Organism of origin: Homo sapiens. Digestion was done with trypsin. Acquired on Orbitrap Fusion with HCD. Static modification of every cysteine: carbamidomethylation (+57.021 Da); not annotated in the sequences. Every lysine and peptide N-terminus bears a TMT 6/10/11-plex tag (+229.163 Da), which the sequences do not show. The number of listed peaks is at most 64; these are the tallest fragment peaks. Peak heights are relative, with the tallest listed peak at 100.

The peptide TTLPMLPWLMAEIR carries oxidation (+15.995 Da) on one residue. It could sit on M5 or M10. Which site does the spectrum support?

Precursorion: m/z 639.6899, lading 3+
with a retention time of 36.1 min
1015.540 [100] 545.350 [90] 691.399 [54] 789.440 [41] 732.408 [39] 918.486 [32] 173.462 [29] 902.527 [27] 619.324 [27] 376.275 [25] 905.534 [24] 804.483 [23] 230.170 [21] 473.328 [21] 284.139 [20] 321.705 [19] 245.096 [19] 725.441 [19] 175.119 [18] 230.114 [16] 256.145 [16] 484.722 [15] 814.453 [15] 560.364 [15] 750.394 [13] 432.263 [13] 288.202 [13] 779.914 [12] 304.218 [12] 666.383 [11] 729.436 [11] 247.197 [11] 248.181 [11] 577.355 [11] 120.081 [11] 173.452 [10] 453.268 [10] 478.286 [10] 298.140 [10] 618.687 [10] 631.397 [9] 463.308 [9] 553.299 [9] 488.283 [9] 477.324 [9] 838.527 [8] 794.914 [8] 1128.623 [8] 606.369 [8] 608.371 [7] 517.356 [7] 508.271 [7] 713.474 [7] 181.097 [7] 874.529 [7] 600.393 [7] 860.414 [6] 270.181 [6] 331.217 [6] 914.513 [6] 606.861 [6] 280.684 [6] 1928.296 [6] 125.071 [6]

The modification is placed on M5, which gives TTLPM(ox)LPWLMAEIR. Take y6 at 732.408, b5 at 789.440 and y8 at 1015.540: this evidence fits M5 and not M10.

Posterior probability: 0.99
Fragment matches: y1 175.119, whole tag 230.170, int. PM(ox) 245.096, int. PW-CO 256.145, int. PW 284.139, y2 288.202, b1 331.217, b2 432.263, y4 488.283, y8^2 508.271, a3 517.356, b3 545.350, y5 619.324, b5-CH4SO 725.441, y6 732.408, b5 789.440, b6-CH4SO 838.527, a6 874.529, b6 902.527, y7 918.486, y8 1015.540, y9 1128.623